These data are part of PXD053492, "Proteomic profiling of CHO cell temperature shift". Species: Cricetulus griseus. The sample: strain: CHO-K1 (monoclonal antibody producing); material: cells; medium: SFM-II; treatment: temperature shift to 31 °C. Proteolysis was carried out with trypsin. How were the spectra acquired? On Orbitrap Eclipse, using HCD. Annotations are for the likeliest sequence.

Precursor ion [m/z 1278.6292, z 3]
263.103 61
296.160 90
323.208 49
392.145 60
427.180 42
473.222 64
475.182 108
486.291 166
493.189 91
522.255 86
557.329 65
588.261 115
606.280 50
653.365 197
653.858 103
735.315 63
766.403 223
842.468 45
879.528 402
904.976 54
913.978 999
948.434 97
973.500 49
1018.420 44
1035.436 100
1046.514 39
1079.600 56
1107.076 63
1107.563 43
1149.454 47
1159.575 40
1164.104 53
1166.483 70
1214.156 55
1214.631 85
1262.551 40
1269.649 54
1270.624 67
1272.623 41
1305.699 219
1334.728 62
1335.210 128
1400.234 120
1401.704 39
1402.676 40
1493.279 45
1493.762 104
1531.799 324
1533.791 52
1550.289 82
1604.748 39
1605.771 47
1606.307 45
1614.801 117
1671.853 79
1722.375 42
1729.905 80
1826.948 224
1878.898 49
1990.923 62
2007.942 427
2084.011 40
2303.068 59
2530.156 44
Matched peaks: y4 = 486.291, y5 = 557.329, y8 = 879.528, y10 = 1079.600, y12 = 1305.699, y12++ = 653.365, y14 = 1531.799, y14++ = 766.403, y16 = 1729.905, y17 = 1826.948, y17++ = 913.978, y20++ = 1107.076, y22++ = 1214.156, y24++ = 1334.728, y25++ = 1400.234, y26++ = 1493.279, y27++ = 1550.289, y28++ = 1614.801, b2 = 263.103, b3 = 392.145, b4 = 493.189, b5 = 606.280, b6 = 735.315, b8 = 1035.436, b9 = 1166.483, b15 = 1878.898, b16 = 2007.942, b19 = 2303.068, y17-H2O++ = 904.976, y23-NH3++ = 1269.649, y28-NH3++ = 1606.307, b4-H2O = 475.182, b5-H2O = 588.261, b8-NH3 = 1018.420, b9-NH3 = 1149.454, b10-NH3 = 1262.551, b13-NH3 = 1604.748, b16-NH3 = 1990.923, precursor-H2O+++ = 1272.623, int PPT = 296.160, int PPK = 323.208, int EPEA = 427.180, int ETLE = 473.222, int PPTPE = 522.255
Leading candidate: DFETLENWMLQTLKEEPPTPEPEAEPPKAPELK
Certainty: 99%
Mods: none | Precursor neutral mass: 3832.866 Da | Order taken from the database: D1-F2, L10-Q11, T12-L13, K14-E15, P18-T19, P20-E21, P22-E23, A24-E25, P26-K28, P30-K33